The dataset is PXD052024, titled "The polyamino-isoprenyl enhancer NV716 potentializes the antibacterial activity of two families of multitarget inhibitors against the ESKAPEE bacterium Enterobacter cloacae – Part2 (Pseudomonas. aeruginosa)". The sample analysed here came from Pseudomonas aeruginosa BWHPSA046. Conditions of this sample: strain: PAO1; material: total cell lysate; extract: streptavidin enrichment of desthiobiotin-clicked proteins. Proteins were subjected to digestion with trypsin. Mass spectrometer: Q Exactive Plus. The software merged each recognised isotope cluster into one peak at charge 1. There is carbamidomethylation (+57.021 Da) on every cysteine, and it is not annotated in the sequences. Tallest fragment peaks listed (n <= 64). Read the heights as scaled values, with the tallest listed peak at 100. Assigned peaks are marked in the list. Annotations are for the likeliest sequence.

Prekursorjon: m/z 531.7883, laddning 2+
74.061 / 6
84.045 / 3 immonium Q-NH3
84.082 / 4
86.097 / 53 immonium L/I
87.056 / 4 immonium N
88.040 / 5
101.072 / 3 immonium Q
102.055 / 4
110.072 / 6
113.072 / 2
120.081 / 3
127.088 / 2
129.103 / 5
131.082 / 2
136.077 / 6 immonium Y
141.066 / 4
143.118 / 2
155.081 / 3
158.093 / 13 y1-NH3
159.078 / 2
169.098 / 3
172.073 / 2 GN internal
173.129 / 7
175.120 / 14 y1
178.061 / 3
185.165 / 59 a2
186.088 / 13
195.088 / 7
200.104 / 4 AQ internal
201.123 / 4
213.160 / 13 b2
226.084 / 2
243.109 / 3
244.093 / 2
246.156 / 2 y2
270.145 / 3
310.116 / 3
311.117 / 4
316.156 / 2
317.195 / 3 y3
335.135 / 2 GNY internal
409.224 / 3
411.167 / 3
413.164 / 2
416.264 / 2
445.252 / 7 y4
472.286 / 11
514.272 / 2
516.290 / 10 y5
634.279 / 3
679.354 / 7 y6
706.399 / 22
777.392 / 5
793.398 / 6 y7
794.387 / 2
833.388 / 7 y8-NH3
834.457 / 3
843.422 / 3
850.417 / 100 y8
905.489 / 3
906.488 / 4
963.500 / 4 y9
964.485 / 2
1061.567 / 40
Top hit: VIGNYAQAAR, 99%
PTMs: none
Monoisotopic mass: 1061.5618 Da
Error: +0.2 ppm
Explained intensity: 60%
Measured neutral mass: 1061.562 Da